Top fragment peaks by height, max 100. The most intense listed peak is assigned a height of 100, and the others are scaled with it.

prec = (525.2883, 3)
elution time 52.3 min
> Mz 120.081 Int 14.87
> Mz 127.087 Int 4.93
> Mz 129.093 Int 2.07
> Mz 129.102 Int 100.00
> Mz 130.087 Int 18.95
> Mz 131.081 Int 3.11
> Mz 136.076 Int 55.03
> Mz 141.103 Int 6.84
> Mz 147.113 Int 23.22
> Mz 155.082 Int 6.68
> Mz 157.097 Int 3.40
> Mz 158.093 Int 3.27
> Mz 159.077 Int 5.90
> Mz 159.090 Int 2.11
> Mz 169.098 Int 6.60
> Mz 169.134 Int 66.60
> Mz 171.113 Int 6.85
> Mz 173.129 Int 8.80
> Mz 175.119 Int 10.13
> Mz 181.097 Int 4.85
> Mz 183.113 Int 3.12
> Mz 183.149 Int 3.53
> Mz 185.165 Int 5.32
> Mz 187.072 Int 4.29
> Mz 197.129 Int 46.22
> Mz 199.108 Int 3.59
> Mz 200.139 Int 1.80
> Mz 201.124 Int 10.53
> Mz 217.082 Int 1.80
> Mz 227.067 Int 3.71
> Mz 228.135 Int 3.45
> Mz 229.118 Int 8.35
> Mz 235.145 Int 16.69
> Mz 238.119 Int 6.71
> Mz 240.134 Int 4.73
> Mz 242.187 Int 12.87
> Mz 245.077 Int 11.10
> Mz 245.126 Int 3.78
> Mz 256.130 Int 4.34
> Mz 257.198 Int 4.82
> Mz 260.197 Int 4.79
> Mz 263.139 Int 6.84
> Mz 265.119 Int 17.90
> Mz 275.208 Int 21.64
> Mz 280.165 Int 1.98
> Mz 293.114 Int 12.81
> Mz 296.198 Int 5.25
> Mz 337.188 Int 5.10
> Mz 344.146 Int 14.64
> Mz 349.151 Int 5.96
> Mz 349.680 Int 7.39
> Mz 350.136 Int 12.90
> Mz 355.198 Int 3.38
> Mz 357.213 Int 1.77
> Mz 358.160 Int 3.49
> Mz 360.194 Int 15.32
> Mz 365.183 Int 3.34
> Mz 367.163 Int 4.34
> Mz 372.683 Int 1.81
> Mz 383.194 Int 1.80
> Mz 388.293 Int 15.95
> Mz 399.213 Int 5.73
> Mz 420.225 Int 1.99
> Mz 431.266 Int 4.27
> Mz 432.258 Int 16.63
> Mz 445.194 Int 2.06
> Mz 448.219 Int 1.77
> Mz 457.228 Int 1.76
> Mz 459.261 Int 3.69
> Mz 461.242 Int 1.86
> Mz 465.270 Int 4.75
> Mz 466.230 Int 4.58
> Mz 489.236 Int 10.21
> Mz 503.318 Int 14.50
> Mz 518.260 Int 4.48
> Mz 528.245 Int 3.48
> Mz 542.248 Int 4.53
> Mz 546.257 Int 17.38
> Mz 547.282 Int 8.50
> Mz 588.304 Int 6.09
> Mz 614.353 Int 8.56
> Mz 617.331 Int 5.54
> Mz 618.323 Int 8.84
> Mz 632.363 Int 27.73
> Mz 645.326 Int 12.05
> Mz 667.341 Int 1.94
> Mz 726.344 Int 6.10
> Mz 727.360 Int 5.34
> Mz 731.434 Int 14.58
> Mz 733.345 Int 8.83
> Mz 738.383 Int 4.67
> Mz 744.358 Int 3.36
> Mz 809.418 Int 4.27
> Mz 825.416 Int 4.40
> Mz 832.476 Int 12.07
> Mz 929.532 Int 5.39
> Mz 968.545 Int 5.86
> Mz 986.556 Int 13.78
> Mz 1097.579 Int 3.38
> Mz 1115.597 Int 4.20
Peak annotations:
int(GP-CO): 127.09
y1-H2O: 129.10
y1-NH3: 130.09
Y immonium: 136.08
y1: 147.11
int(GP): 155.08
int(EG-CO): 159.08
a2: 169.13
int(PT-CO): 171.11
int(TV-CO): 173.13
int(PT-H2O): 181.10
int(TV-H2O): 183.11
int(EG): 187.07
b2: 197.13
int(PT): 199.11
int(TV): 201.12
int(ED-CO): 217.08
int(ED-H2O): 227.07
int(VE): 229.12
int(VY-CO): 235.15
int(GPT-H2O): 238.12
int(LK): 242.19
int(ED): 245.08
int(GPT): 256.13
y2-H2O: 257.20
int(VY): 263.14
int(YE-CO): 265.12
y2: 275.21
int(YE): 293.11
b3: 296.20
int(VED): 344.15
int(YEG): 350.14
int(GPTV): 355.20
y6-H2O^2: 357.21
int(EDL): 358.16
int(PVY): 360.19
y3: 388.29
a4: 431.27
int(TVED): 445.19
int(VEDL): 457.23
b4: 459.26
y8^2: 465.27
int(PVYE): 489.24
y4: 503.32
int(PTVED): 542.25
int(PVYEG): 546.26
b5: 588.30
y5-H2O: 614.35
a6: 617.33
y5: 632.36
b6: 645.33
y6: 731.43
b8-H2O: 825.42
y7: 832.48
y8: 929.53
y9-H2O: 968.55
y9: 986.56
y10-H2O: 1097.58
y10: 1115.60
Proposed sequence: VPVYEGPTVEDLKK (0.99)
PTMs: none | Molecular formula: C72H116N16O23 | Calculated monoisotopic mass: 1572.8399 Da | Intensity explained: 79% | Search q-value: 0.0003 | From protein: Flagellar assembly protein FliH (TDE_1217, Q73ND8) | Protein positions: 39-52 | Taxon: Treponema denticola

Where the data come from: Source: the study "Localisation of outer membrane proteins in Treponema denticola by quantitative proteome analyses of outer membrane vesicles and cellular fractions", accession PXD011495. The sample material stems from Treponema denticola ATCC 35405. Sample conditions: strain: ATCC 35405. The digesting enzyme was trypsin. Instrument and fragmentation method: Q Exactive, HCD.